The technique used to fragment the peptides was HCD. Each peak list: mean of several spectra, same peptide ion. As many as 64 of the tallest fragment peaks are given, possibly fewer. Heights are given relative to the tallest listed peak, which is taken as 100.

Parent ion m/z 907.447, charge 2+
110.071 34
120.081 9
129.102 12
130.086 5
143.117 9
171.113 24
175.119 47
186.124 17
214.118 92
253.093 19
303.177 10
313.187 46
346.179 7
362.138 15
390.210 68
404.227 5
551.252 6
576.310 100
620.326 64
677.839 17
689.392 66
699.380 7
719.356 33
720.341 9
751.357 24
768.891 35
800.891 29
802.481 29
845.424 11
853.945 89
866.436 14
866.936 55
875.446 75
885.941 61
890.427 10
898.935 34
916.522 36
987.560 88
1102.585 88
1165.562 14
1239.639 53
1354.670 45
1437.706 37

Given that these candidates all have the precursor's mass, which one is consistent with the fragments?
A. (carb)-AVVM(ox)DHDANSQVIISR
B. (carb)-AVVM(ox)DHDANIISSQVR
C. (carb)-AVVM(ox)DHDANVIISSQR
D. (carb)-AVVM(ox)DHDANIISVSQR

(carb)-AVVM(ox)DHDANIISVSQR, choice D. The b and y ions that match come to 14 for A, 15 for B, 15 for C and 17 for D.

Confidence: 99%
What each peak is:
110.071	immonium H
175.119	y1
186.124	a2
214.118	b2
253.093	int. DH
303.177	y2
313.187	b3
346.179	int. VVM(ox)
362.138	int. VM(ox)D
390.210	y3
576.310	y5
620.326	y11(2+)
677.839	y12(2+)
689.392	y6
719.356	y13-CH4SO(2+)
751.357	y13(2+)
768.891	y14-CH4SO(2+)
800.891	y14(2+)
802.481	y7
875.446	parent-CH4SO(2+)
898.935	parent-NH3(2+)
916.522	y8
987.560	y9
1102.585	y10
1239.639	y11
1354.670	y12
1437.706	y13-CH4SO